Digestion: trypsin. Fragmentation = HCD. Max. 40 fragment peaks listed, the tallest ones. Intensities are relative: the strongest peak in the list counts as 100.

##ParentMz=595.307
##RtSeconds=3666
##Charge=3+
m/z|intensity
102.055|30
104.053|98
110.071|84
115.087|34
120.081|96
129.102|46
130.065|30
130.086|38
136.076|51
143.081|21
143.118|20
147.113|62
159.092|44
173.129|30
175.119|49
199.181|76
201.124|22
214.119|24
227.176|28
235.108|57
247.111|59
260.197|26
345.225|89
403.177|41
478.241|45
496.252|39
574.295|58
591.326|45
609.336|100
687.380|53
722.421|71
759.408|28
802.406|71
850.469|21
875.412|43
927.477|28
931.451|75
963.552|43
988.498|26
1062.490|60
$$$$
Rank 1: HSGITLLMEDLNDGLR
P(correct): 99%
Other candidates: nothing close
Mods: none
Elemental formula: C75H126N22O26S
Monoisotopic mass: 1782.8934 Da
Explained intensity: 55%
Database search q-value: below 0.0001
Measured neutral mass: 1782.899 Da
Explained peaks: 102.055: immonium E; 104.053: immonium M; 110.071: immonium H; 175.119: y1; 199.181: int. LL-CO; 227.176: int. LL; 345.225: y3; 478.241: b5-H2O; 496.252: b5; 574.295: y5; 591.326: b6-H2O; 609.336: b6; 687.380: y6; 722.421: b7; 802.406: y7; 931.451: y8; 1062.490: y9